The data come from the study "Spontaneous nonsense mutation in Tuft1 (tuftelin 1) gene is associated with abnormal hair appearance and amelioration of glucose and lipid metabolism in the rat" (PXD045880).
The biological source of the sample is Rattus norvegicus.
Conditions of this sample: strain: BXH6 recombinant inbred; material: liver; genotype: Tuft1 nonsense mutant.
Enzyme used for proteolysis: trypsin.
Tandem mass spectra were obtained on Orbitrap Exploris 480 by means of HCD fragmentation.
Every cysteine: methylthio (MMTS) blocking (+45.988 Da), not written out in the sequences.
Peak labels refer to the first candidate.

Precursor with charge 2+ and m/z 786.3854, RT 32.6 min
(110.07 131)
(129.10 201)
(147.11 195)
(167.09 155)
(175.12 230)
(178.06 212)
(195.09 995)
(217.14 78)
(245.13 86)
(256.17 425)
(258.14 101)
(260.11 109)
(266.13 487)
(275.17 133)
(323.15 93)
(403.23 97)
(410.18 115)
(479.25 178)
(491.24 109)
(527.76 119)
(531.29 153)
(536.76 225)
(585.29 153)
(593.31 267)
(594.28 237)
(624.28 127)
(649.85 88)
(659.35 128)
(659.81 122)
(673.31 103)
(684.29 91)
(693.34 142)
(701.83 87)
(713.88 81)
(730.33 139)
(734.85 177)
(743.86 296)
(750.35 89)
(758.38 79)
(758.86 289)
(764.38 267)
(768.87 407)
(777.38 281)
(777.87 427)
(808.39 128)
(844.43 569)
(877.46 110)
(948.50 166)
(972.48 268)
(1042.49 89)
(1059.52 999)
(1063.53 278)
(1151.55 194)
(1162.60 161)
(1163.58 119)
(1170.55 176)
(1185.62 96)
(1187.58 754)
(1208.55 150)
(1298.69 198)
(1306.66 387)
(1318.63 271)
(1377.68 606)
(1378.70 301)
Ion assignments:
- y1 +K, 147.11
- y5, 479.25
- y6 +D, 594.28
- y7 +V, 693.34
- y8 +A, 764.38
- y9 +I, 877.46
- y10 +A, 948.50
- y11 +D, 1063.53
- y12 +V, 1162.60
- y14 +GS, 1306.66
- y15 +A, 1377.68
- b2 +GH, 195.09
- b3 +A, 266.13
- b4 +G, 323.15
- b5 +S, 410.18
- b7 +VD, 624.28
- b9 +AI, 808.39
- y1-H2O, 129.10
- b6-H2O, 491.24
- a2, 167.09
- precursor-H2O 2+, 777.38
- precursor-NH3 2+, 777.87
- int. AIA, 256.17
- Imm-H, 110.07
Putative IDs:
1. GHAGSVDAIAVDSSGTK 99%
Modified residues: none
Calculated monoisotopic mass: 1570.7587 Da
Precursor error: -1.6 ppm
Bond coverage: 12 of 16
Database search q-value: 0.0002
Source protein: Ribosome biogenesis protein WDR12 (Wdr12, P61480)
Organism: Rattus norvegicus
Neutral mass: 1570.756 Da
Residues whose order the peaks leave open: G1-H2, S13-T16